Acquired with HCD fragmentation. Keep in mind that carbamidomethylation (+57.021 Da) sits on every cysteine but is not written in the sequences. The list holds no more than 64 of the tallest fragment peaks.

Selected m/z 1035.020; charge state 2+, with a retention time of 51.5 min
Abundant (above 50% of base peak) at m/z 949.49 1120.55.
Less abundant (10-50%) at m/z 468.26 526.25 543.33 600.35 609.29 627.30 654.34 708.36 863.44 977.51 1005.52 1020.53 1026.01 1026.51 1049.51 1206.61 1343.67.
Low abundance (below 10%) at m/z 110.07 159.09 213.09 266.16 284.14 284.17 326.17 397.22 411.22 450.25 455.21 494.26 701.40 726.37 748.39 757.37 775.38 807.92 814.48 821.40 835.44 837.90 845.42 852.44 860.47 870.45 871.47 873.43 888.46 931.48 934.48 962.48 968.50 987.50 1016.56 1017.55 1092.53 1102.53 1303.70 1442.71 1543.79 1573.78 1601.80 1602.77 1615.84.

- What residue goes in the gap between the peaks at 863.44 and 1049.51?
  The gap comes to 186.07. The residue that fits is tryptophan (W), residue mass 186.08.

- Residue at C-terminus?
  The residue is lysine (K).

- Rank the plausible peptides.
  {"DPLEATVHWAPPTWPSHK": 0.99}

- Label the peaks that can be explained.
  * 110.07 = Imm-H
* 159.09 = Imm-W
* 213.09 = b2
* 266.16 = y2-H2O
* 284.14 = int WP
* 284.17 = y2
* 326.17 = b3
* 411.22 = int PLEA
* 450.25 = y4-H2O
* 455.21 = b4
* 468.26 = y4
* 526.25 = b5
* 609.29 = b6-H2O
* 627.30 = b6
* 654.34 = y5
* 708.36 = b13^2
* 726.37 = b7
* 807.92 = y14^2
* 835.44 = a8
* 845.42 = b8-H2O
* 852.44 = y7
* 863.44 = b8
* 931.48 = y8-H2O
* 949.49 = y8
* 968.50 = y17-H2O^2
* 977.51 = y17^2
* 1020.53 = y9
* 1026.01 = parent-H2O^2
* 1026.51 = parent-NH3^2
* 1049.51 = b9
* 1102.53 = b10-H2O
* 1120.55 = b10
* 1206.61 = y10
* 1343.67 = y11
* 1543.79 = y13
* 1573.78 = a14
* 1601.80 = b14

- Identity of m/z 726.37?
  The identity of the m/z 726.37 peak is b7: the first 7 residues (DPLEATV), charge 1+.

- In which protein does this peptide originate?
  Interleukin-27 receptor subunit alpha (IL27RA, Q6UWB1), residues 143 to 160.

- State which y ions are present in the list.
  y2, y4, y5, y7, y8, y9, y10, y11, y13, y14 and y17.

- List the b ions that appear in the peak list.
  b2, b3, b4, b5, b6, b7, b8, b9, b10, b13 and b14.